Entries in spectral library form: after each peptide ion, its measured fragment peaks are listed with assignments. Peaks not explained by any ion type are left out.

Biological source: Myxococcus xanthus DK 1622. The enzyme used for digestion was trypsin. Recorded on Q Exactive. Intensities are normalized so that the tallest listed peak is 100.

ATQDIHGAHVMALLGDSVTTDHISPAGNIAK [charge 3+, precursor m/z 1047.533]
218.150 : 40 "y(2)";
244.093 : 10 "int(QD)";
331.233 : 11 "y(3)";
416.178 : 32 "b(4)";
466.220 : 15 "b(9)^2";
501.266 : 10 "a(5)";
502.297 : 10 "y(5)";
504.286 : 21 "y(10)^2";
511.254 : 5 "b(5)-H2O";
515.755 : 14 "b(10)^2";
529.258 : 14 "b(5)";
581.279 : 23 "b(11)^2";
607.789 : 8 "b(12)-H2O^2";
616.795 : 99 "b(12)^2";
638.322 : 12 "a(6)";
662.849 : 17 "y(13)^2";
666.321 : 34 "b(6)";
670.388 : 52 "y(7)";
673.338 : 56 "b(13)^2";
712.381 : 4 "y(14)^2";
723.338 : 14 "b(7)";
729.879 : 20 "b(14)^2";
755.896 : 21 "y(15)^2";
757.419 : 100 "y(8)";
794.378 : 32 "b(8)";
815.901 : 18 "b(16)^2";
816.404 : 20 "b(16)^2 M+1";
841.916 : 12 "y(17)^2";
850.411 : 17 "b(17)-H2O^2";
859.421 : 23 "b(17)^2";
870.502 : 30 "y(9)";
898.455 : 4 "y(18)^2";
899.945 : 8 "b(18)-H2O^2";
900.444 : 15 "b(18)-NH3^2";
903.447 : 8 "a(9)";
931.435 : 24 "b(9)";
950.463 : 8 "b(19)-H2O^2";
954.997 : 8 "y(19)^2";
1007.565 : 35 "y(10)";
1030.506 : 20 "b(10)";
1041.533 : 28 "p-H2O^3";
1056.040 : 7 "y(21)^2";
1067.523 : 13 "b(21)^2";
1105.567 : 11 "y(22)^2";
1122.576 : 26 "y(11)";
1136.044 : 18 "b(22)^2";
1161.552 : 12 "b(11)";
1174.105 : 16 "y(23)^2";
1192.583 : 21 "b(23)^2";
1209.607 : 4 "y(24)^2";
1223.631 : 22 "y(12)";
1227.100 : 14 "b(24)-H2O^2";
1232.580 : 16 "b(12)";
1236.100 : 19 "b(24)^2";
1238.151 : 20 "y(25)^2";
1306.669 : 30 "y(26)^2";
1324.685 : 56 "y(13)";
1345.672 : 19 "b(13)";
1348.649 : 4 "b(27)^2";
1405.683 : 23 "b(28)^2";
1423.741 : 9 "y(14)";
1458.761 : 18 "b(14)";
1462.234 : 11 "b(29)^2";
1497.752 : 14 "b(30)^2";
1510.763 : 13 "y(15)";
1625.807 : 10 "y(16)";
1630.800 : 23 "b(16)";
1682.834 : 40 "y(17)";
1795.912 : 12 "y(18)";
1816.906 : 4 "b(18)";
2134.017 : 8 "b(21)"
Confidence in the match: secure

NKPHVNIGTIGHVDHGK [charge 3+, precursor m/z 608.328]
129.102 : 100 "y(1)-H2O";
130.087 : 5 "y(1)-NH3";
147.113 : 7 "y(1)";
171.113 : 6 "int(IG)";
186.124 : 6 "y(2)-H2O";
195.088 : 12 "int(GH)";
204.134 : 16 "y(2)";
207.126 : 7 "int(PH-CO)";
209.141 : 7 "int(HV-CO)";
214.119 : 5 "int(VN)";
225.135 : 13 "b(2)-H2O";
226.119 : 56 "b(2)-NH3";
235.119 : 87 "int(PH)";
237.135 : 10 "int(HV)";
243.146 : 17 "b(2)";
253.093 : 4 "int(DH)";
323.181 : 6 "y(3)-H2O";
334.187 : 17 "int(PHV)";
341.193 : 43 "y(3)";
345.688 : 13 "b(6)^2";
346.677 : 12 "y(6)^2";
375.188 : 13 "y(7)^2";
402.229 : 4 "b(7)^2";
409.184 : 6 "int(GHVD)";
430.740 : 5 "b(8)^2";
431.728 : 7 "y(8)^2";
448.231 : 14 "int(PHVN)";
456.220 : 15 "y(4)";
477.259 : 6 "b(4)";
482.255 : 5 "y(9)^2";
495.264 : 10 "y(14)^3";
510.766 : 5 "y(10)^2";
527.616 : 18 "y(15)^3";
537.277 : 4 "y(5)-H2O";
555.288 : 18 "y(5)";
561.317 : 15 "int(PHVNI)";
576.328 : 4 "b(5)";
602.322 : 6 "p-H2O^3";
602.653 : 9 "p-NH3^3";
618.339 : 5 "int(PHVNIG)";
624.327 : 4 "y(12)^2";
673.864 : 8 "y(13)^2";
692.345 : 13 "y(6)";
731.364 : 4 "y(7)-H2O";
733.381 : 7 "b(14)-NH3^2";
741.894 : 4 "b(14)^2";
742.394 : 19 "y(14)^2";
749.368 : 42 "y(7)";
781.910 : 16 "y(15)-H2O^2";
790.918 : 59 "y(15)^2";
862.453 : 13 "y(8)";
943.507 : 7 "b(9)-H2O";
944.498 : 5 "b(9)-NH3";
961.522 : 5 "b(9)";
963.501 : 9 "y(9)";
1002.513 : 7 "y(10)-H2O";
1003.498 : 5 "y(10)-NH3";
1020.521 : 30 "y(10)";
1133.608 : 9 "y(11)";
1229.642 : 4 "y(12)-H2O";
1247.645 : 18 "y(12)";
1346.722 : 15 "y(13)"
Confidence in the match: secure

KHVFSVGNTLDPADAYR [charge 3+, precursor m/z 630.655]
136.076 : 7 "imm. Y";
141.102 : 5 "int(PA-CO)";
158.093 : 2 "y(1)-NH3";
159.113 : 3 "int(SV-CO)";
169.097 : 4 "int(PA)";
172.072 : 3 "int(GN)";
175.119 : 17 "y(1)";
185.092 : 3 "int(DP-CO)";
187.108 : 3 "int(SV)";
187.144 : 6 "int(TL-CO)";
197.129 : 3 "int(TL-H2O)";
201.123 : 5 "int(LD-CO)";
209.140 : 2 "int(HV-CO)";
213.087 : 2 "int(DP)";
215.139 : 10 "int(TL)";
216.098 : 4 "int(NT)";
229.117 : 3 "int(LD)";
235.108 : 2 "int(FS)";
237.135 : 5 "int(HV)";
255.110 : 4 "int(GNT-H2O)";
258.108 : 2 "int(ADA)";
266.162 : 5 "b(2)";
273.118 : 3 "int(GNT)";
284.123 : 2 "int(DPA)";
321.155 : 2 "y(2)-NH3";
330.166 : 3 "int(TLD)";
338.183 : 3 "y(2)";
346.672 : 23 "y(6)^2";
347.220 : 2 "b(3)-H2O";
355.161 : 2 "int(PADA)";
365.229 : 8 "b(3)";
409.220 : 20 "y(3)";
435.235 : 3 "b(8)^2";
476.754 : 8 "b(9)-H2O^2";
485.760 : 4 "b(9)^2";
512.299 : 5 "b(4)";
518.224 : 8 "int(PADAY)";
524.246 : 11 "y(4)";
595.284 : 14 "y(5)";
599.333 : 4 "b(5)";
648.347 : 2 "b(12)^2";
675.312 : 2 "y(6)-NH3";
692.336 : 100 "y(6)";
698.396 : 6 "b(6)";
755.418 : 4 "b(7)";
807.363 : 32 "y(7)";
869.463 : 7 "b(8)";
920.451 : 7 "y(8)";
952.502 : 5 "b(9)-H2O";
970.510 : 8 "b(9)";
1198.620 : 4 "b(11)"
Confidence in the match: secure